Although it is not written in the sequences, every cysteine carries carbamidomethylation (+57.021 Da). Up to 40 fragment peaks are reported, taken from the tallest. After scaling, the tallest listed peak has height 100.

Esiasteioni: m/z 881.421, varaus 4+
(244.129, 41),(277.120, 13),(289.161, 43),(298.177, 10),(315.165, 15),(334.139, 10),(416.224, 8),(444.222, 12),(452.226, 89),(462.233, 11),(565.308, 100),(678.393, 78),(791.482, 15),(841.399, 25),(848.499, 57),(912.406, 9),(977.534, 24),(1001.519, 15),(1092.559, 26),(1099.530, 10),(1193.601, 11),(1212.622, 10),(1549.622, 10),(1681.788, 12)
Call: TAAAFFEFEGLPAYHTGDLGSM[Oxidation]TDEGLLLYGGR
Confidence: good, 90%
Molecular formula: C159H232N38O51S
Intensity explained: 83%
Source protein: D-alanine--D-alanyl carrier protein ligase (dltA, Q53526)
Position in protein: 372-404
Measured neutral mass: 3521.655 Da
Stretches of unproven order: T1-A3, F6-M22, G31-R33
Fragment ions: 244.129 is b3 | 277.120 is int. FE | 289.161 is y3 | 315.165 is b4 | 334.139 is int. FEG | 444.222 is b5-H2O | 452.226 is y4 | 462.233 is b5 | 565.308 is y5 | 678.393 is y6 | 791.482 is y7 | 848.499 is y8 | 977.534 is y9 | 1092.559 is y10 | 1193.601 is y11

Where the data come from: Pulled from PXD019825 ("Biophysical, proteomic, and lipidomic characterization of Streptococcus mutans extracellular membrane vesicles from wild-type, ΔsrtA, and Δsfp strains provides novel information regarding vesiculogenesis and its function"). Organism(s): Streptococcus mutans serotype C. Recorded for this sample: material: cytoplasmic membrane; medium: Terleckyj defined medium; genotype: srtA deletion. For digestion, trypsin was used. Instrument of acquisition: Q Exactive HF.